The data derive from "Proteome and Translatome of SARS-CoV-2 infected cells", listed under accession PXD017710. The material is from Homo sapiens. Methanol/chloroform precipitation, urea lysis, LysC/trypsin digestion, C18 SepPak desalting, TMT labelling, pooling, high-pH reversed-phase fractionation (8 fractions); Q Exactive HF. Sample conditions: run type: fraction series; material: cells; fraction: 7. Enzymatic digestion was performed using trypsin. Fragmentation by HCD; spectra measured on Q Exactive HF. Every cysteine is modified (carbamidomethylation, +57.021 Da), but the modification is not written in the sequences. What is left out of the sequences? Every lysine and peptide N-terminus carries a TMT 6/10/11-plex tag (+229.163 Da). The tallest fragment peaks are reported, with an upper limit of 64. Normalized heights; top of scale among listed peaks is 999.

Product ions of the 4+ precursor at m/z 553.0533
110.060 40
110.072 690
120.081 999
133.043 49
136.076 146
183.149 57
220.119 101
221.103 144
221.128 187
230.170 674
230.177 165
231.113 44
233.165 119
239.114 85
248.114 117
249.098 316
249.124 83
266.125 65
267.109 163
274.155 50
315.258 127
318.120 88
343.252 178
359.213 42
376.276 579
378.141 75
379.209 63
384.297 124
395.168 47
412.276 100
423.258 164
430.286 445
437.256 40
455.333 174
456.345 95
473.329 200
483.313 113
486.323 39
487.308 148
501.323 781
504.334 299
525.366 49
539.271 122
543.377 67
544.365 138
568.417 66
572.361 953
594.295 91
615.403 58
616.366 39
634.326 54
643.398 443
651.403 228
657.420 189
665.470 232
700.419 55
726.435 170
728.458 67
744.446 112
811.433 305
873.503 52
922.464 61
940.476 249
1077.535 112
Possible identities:
1. ISAAATFIQHECFQK (0.99)
Modifications: only the fixed ones | Theoretical neutral mass: 2208.1767 Da | Explained intensity: 79% | Source protein: Plakophilin-2 (PKP2, Q99959) | Measured neutral mass: 2208.184 Da | Residues whose order the peaks leave open: F7-Q9
Annotated peaks:
110.072,imm H
120.081,imm F
133.043,imm C(cam)
221.128,internal TF-CO
230.170,whole tag
231.113,internal TF-H2O
239.114,internal HE-CO
249.098,internal HE-H2O
249.124,internal TF
266.125,internal QH
267.109,internal HE
315.258,a1
343.252,b1
376.276,y1
379.209,internal IQH
395.168,internal QHE
412.276,b2-H2O
430.286,b2
473.329,a3
483.313,b3-H2O
486.323,y2-H2O
487.308,y2-NH3
501.323,b3
504.334,y2
539.271,y6(2+)
544.365,a4
572.361,b4
594.295,y7-H2O(2+)
615.403,a5
643.398,b5
651.403,y3
726.435,b6-H2O
744.446,b6
811.433,y4
873.503,b7-H2O
922.464,y5-H2O
940.476,y5
1077.535,y6